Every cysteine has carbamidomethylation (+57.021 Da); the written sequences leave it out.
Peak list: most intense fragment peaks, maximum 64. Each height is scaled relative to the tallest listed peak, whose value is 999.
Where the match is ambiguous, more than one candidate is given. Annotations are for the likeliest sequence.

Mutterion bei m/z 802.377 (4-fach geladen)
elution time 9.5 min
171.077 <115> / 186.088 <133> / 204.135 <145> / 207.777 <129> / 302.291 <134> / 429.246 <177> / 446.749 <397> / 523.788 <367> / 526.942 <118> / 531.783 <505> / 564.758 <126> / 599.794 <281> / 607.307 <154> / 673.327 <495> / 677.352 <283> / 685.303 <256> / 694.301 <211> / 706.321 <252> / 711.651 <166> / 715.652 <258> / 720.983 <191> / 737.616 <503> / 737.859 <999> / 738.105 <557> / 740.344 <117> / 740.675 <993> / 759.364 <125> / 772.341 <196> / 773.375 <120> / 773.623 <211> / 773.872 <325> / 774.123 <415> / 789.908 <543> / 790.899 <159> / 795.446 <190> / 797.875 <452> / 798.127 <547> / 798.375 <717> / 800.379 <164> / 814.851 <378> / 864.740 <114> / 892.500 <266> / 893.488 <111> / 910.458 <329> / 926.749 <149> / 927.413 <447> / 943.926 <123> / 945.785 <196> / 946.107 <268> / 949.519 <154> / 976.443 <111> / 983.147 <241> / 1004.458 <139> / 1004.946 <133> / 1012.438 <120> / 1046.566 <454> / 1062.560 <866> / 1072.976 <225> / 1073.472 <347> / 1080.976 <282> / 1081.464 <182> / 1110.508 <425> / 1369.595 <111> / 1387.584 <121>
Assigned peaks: 204.135 = y2; 429.246 = y5; 446.749 = y10++; 523.788 = y12++; 526.942 = y18+++; 607.307 = y21+++; 677.352 = y15++; 685.303 = b15-H2O++; 694.301 = b15++; 720.983 = b24+++; 759.364 = y34++++; 772.341 = b26+++; 773.623 = y35++++; 773.872 = y35++++ iso1; 774.123 = y35++++ iso2; 789.908 = y18++; 795.446 = y9; 797.875 = p-H2O++++; 798.127 = p-NH3++++; 798.375 = p-NH3++++ iso1; 814.851 = b18++; 864.740 = y29+++; 892.500 = y10; 910.458 = y21++; 926.749 = b31+++; 927.413 = b21++; 949.519 = y11; 983.147 = y33+++; 1012.438 = b23++; 1046.566 = y12; 1080.976 = b24++; 1369.595 = b15-H2O; 1387.584 = b15
Candidate sequences:
1. DGSP(ox)GGKGDRGENGSP(ox)GAPGAP(ox)GHPGPP(ox)GPVGPAGK [0.20]
2. DGSP(ox)GGKGDRGENGSP(ox)GAPGAPGHP(ox)GPP(ox)GPVGPAGK [0.15]
3. anything else [0.65]
The peaks do not settle the modification site.
Neutral mass: 3205.479 Da

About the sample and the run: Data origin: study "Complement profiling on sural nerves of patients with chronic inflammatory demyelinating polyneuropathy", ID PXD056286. Origin (species): Homo sapiens. The peptides come from proteins digested with trypsin. These are HCD spectra acquired on Q Exactive HF.